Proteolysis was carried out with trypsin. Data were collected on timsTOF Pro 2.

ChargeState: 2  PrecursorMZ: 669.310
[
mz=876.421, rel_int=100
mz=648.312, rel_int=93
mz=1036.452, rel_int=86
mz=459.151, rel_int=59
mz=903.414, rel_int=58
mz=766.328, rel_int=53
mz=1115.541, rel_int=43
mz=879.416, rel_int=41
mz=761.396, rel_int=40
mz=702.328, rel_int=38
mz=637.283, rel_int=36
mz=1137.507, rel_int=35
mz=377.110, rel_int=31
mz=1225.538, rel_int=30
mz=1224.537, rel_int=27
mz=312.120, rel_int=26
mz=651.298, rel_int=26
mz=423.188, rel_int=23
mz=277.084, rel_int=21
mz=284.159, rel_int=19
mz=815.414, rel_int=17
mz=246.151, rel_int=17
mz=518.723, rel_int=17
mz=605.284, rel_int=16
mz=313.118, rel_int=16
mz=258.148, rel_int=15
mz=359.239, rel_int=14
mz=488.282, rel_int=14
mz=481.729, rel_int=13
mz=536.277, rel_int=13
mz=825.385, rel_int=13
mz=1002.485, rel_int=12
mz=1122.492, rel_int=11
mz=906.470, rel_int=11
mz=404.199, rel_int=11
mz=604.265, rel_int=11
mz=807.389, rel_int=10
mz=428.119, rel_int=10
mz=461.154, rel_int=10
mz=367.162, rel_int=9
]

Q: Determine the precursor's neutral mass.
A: 1336.605 Da, where the mass equals 2 times (m/z − 1.00728).

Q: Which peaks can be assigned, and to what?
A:
* 359.239 = y3 +IAR
* 488.282 = y4 +E
* 648.312 = y5 +C[Carbamidomethyl]
* 761.396 = y6 +L
* 876.421 = y7 +D
* 1036.452 = y8 +C[Carbamidomethyl]
* 1137.507 = y9 +T
* 1224.537 = y10 +S
* 284.159 = b3-H2O
* 377.110 = int TC[Carbamidomethyl]D
* 1225.538 = y10 iso1

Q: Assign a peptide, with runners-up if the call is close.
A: {"LSTC[Carbamidomethyl]DLC[Carbamidomethyl]EIAR": "99%"}

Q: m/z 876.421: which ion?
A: m/z 876.421 corresponds to y7, i.e. the last 7 residues (DLCEIAR), charge 1+.

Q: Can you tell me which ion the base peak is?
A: The peak at m/z 876.421 belongs to y7, i.e. the last 7 residues (DLCEIAR), charge 1+.